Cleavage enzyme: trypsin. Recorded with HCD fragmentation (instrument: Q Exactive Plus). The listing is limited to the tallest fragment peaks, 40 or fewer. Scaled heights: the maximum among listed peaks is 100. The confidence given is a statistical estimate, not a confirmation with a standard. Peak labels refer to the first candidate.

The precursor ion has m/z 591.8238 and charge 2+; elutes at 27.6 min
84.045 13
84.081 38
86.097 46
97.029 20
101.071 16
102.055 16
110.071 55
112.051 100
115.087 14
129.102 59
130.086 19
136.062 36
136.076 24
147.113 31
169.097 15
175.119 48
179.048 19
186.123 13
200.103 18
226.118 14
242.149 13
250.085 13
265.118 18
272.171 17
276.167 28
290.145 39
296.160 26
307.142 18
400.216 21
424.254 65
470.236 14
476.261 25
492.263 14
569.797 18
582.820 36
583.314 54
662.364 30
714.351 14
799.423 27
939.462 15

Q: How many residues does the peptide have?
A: Number of residues: 10.

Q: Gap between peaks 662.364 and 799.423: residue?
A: The match is histidine (H): gap 137.059, residue mass 137.059.

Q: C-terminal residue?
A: That is lysine (K).

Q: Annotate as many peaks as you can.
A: 84.045: immonium Q-NH3; 84.081: immonium K-NH3; 86.097: immonium L/I; 101.071: a1; 110.071: immonium H; 129.102: y1-H2O; 130.086: y1-NH3; 147.113: y1; 200.103: b2; 296.160: b3-NH3; 307.142: y2; 400.216: y6^2+; 492.263: y3; 582.820: parent-H2O^2+; 583.314: parent-NH3^2+; 662.364: y5; 799.423: y6

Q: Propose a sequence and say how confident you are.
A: QALAHGLK(cam)C(cam)K
Reliability: 90%
Also possible: none

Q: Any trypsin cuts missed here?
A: No.

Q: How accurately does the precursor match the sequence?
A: The theoretical m/z is 591.8242, which gives an error of -0.7 ppm.

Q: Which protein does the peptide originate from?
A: Aconitate hydratase, mitochondrial (Aco2, Q99KI0), residues 402 to 411.